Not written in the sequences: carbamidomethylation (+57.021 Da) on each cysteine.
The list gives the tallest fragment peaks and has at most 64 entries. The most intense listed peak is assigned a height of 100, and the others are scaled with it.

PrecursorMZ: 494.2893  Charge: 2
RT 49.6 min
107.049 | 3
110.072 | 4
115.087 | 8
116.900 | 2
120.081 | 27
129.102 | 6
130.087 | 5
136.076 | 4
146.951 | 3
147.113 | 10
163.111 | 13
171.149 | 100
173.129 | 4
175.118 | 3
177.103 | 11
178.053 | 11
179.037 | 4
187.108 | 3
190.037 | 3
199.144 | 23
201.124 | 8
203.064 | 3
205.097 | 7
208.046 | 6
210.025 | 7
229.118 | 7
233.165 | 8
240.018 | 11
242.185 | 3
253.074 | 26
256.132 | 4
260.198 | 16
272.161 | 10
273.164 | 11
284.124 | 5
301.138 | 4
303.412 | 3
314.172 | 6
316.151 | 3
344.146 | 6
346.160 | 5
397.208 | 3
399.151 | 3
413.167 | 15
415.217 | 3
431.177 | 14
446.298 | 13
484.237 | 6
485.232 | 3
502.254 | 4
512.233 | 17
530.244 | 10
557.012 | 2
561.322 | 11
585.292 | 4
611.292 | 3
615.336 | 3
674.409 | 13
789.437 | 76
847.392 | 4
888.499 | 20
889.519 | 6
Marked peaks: a2 171.149; y7 789.437; b2 199.144; y8 888.499; y2 260.198; internal DLDS 431.177; y6 674.409; y4 446.298; y5 561.322; y5-H2O^2 272.161; y1 147.113; internal DL-CO 201.124; internal DL 229.118; y1-H2O 129.102; b3 314.172; internal DLD 344.146; y1-NH3 130.087; internal SV 187.108; internal LDS 316.151; internal LDSV 415.217; internal DS 203.064; y2-H2O 242.185
Match: VVDLDSVLK
Confidence: confident
Alternative assignments: n/a
Modified residues: none; Formula: C44H78N10O15; Order not shown by the fragments: S6-V7

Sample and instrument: Proteolytic enzyme: trypsin. Note that the data were acquired on Q Exactive with HCD fragmentation.